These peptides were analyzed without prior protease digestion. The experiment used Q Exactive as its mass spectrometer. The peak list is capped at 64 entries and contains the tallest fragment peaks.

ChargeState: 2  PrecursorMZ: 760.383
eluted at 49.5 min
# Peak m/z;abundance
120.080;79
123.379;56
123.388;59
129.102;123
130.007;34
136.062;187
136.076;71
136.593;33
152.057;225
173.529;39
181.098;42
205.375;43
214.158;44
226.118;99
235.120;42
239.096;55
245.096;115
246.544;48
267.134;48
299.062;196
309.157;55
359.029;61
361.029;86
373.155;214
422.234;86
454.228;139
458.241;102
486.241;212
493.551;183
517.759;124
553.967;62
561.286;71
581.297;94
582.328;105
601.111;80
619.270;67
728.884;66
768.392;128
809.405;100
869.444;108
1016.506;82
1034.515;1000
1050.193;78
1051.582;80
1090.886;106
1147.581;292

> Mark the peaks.
267.134 is y2 +TF, 581.297 is y5 +KGE, 809.405 is y7 +DL, 1034.515 is y9 +PQ, 517.759 is y9++, 1147.581 is y10 +L, 245.096 is b2 +M[+15.9949]P, 373.155 is b3 +Q, 486.241 is b4 +L, 1016.506 is y9-H2O, 181.098 is b2-CH4SO, 309.157 is b3-CH4SO, 458.241 is a4, 226.118 is internal PQ, 454.228 is internal LPQD, 582.328 is internal PQDLK, 120.080 is F immonium

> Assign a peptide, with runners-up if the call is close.
M[+15.9949]PQLPQDLKGETF (99%)

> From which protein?
DNA polymerase alpha catalytic subunit (POLA1, P09884), residues 461 to 473.

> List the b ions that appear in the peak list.
b2, b3 and b4.

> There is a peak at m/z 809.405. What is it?
m/z 809.405 is due to y7, that is, the last 7 residues (DLKGETF), charge 1+.

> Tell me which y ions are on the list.
y2, y5, y7, y9 and y10.